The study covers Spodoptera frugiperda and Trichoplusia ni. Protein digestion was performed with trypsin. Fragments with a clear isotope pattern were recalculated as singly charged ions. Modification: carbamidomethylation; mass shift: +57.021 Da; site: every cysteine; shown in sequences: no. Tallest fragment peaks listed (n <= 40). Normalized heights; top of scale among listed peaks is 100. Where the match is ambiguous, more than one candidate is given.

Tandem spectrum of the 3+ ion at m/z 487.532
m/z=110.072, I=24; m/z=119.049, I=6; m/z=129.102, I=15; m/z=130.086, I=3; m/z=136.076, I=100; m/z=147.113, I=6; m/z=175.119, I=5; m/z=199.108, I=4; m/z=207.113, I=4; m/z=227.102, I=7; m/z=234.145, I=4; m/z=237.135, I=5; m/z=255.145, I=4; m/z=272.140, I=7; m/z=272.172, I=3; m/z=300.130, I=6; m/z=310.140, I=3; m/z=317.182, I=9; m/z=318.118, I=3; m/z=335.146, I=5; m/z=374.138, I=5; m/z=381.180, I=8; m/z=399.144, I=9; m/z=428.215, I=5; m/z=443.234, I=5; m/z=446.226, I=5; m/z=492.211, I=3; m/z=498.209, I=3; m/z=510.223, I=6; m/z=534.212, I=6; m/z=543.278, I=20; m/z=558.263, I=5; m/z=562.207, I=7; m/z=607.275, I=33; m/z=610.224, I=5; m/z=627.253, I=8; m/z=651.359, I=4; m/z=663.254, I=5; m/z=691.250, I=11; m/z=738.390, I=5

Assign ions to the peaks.
110.072: Imm-H, 129.102: y1-H2O, 130.086: y1-NH3, 136.076: Imm-Y, 147.113: y1, 199.108: PE-CO internal, 227.102: PE internal, 234.145: y2, 317.182: y3-CH4SO, 335.146: b3-CH4SO, 374.138: PEM[Oxidation] internal, 381.180: y3, 399.144: b3, 446.226: y4-CH4SO, 492.211: y4-H2O, 498.209: b4-CH4SO, 510.223: y4, 534.212: a4, 543.278: y5-CH4SO, 562.207: b4, 607.275: y5, 627.253: b5-CH4SO, 663.254: a5, 691.250: b5

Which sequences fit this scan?
M[Oxidation]NHYEYPEM[Oxidation]SK (99%)

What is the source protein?
SFRICE_009150 (SFRICE_009150, A0A2H1WUW8, Spodoptera frugiperda), residues 353 to 363; the same sequence is also encoded elsewhere (other genes: 2).

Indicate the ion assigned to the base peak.
m/z 136.076 is labelled Imm-Y, which refers to the immonium ion of tyrosine.

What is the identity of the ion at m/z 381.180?
The peak at m/z 381.180 is assigned to y3, which represents the last 3 residues (MSK), charge 1+.

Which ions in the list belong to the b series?
b3, b4 and b5.